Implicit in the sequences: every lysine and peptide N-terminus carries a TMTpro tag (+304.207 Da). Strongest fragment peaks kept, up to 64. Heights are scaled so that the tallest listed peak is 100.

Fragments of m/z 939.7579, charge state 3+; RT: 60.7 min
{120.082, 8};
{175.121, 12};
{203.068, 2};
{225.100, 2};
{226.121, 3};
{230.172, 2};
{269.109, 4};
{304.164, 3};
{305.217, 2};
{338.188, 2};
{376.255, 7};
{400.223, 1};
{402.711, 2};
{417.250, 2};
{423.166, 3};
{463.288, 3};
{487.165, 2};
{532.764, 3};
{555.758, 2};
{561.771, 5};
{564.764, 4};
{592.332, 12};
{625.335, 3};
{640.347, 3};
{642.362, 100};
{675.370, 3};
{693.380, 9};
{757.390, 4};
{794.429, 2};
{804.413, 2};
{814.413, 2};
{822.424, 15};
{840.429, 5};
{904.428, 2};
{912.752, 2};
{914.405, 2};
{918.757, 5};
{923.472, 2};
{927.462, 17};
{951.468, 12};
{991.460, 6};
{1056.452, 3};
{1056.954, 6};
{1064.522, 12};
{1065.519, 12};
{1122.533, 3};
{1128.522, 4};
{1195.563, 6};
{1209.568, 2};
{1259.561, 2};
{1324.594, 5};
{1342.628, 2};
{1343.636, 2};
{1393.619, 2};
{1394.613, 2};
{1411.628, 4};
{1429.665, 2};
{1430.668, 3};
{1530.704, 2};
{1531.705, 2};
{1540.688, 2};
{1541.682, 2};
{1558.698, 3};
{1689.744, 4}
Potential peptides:
1. ASETEENGSDSFMHSM(+15.99)DPQLER, very high, 99%
PTMs: oxidation on M16 | Cleavages seen: 20 of 21 | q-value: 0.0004 | Protein: Dynamin-1 (Dnm1, P39053) | Protein positions: 636-657
Identified fragments: 175.12 = y1 | 304.16 = y2 | 417.25 = y3 | 642.36 = y5 | 757.39 = y6 | 904.43 = y7 | 991.46 = y8 | 1128.52 = y9 | 564.76 = y9++ | 1259.56 = y10 | 376.26 = b1 | 463.29 = b2 | 592.33 = b3 | 693.38 = b4 | 822.42 = b5 | 951.47 = b6 | 1065.52 = b7 | 1122.53 = b8 | 1209.57 = b9 | 1324.59 = b10 | 1411.63 = b11 | 1558.70 = b12 | 1689.74 = b13 | 400.22 = y3-NH3 | 625.34 = y5-NH3 | 840.43 = y7-CH4SO | 927.46 = y8-CH4SO | 1064.52 = y9-CH4SO | 532.76 = y9-CH4SO++ | 555.76 = y9-H2O++ | 1195.56 = y10-CH4SO | 1342.63 = y11-CH4SO | 1429.67 = y12-CH4SO | 675.37 = b4-H2O | 804.41 = b5-H2O | 1393.62 = b11-H2O | 1394.61 = b11-NH3 | 1540.69 = b12-H2O | 1541.68 = b12-NH3 | 794.43 = a5 | 923.47 = a6 | 1530.70 = a12 | 203.07 = internal-SD | 225.10 = internal-HS | 226.12 = internal-PQ | 269.11 = internal-MH | 487.17 = internal-HSM(+15.99)D | 120.08 = F immonium | 305.22 = tag ion | 1343.64 = y11-CH4SO 13C | 1430.67 = y12-CH4SO 13C | 1531.71 = a12 13C

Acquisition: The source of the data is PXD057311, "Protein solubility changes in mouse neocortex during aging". The sample was taken from Mus musculus. Conditions of this sample: run type: fraction series; material: neocortex; fraction: basic pH fraction 30. Proteolysis: trypsin. The mass spectrometer used was Orbitrap Exploris 480, with HCD as the fragmentation method.